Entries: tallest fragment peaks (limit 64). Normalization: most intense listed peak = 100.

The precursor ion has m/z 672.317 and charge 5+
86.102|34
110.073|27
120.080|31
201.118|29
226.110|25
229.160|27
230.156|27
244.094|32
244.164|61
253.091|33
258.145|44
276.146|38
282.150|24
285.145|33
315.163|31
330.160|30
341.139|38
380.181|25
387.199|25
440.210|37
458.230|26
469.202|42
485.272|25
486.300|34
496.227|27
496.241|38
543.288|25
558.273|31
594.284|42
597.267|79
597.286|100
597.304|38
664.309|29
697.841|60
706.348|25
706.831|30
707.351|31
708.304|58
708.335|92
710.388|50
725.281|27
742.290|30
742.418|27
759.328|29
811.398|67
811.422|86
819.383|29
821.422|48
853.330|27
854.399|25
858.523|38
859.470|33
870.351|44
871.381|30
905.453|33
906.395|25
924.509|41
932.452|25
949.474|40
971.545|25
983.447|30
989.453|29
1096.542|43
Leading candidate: LEHDVNIQFPDKDDGNQPQDQITITGYEK
Posterior probability: 0.90
Modifications: none; Elemental formula: C145H221N39O53; Calculated mass: 3356.5797 Da; From protein: Vigilin (HDLBP, Q00341); Order not fixed by the main ion series: L1-V5, D11-Q17, P18-Q21, T23-I24, G26-K29
Fragment annotation: [(110.07, "immonium H"), (120.08, "immonium F"), (258.15, "y_2-H2O"), (469.20, "internal-QPQD"), (496.24, "y_4"), (594.28, "b_5"), (597.29, "y_5"), (597.30, "b_10++"), (708.34, "b_6"), (811.42, "y_7"), (821.42, "b_7"), (924.51, "y_8"), (932.45, "b_8-NH3"), (949.47, "b_8"), (983.45, "b_17++"), (1096.54, "b_9")]

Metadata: Derived from Homo sapiens. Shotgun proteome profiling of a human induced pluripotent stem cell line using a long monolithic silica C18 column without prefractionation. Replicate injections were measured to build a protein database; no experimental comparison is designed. The digesting enzyme was trypsin. Instrument = TripleTOF 5600.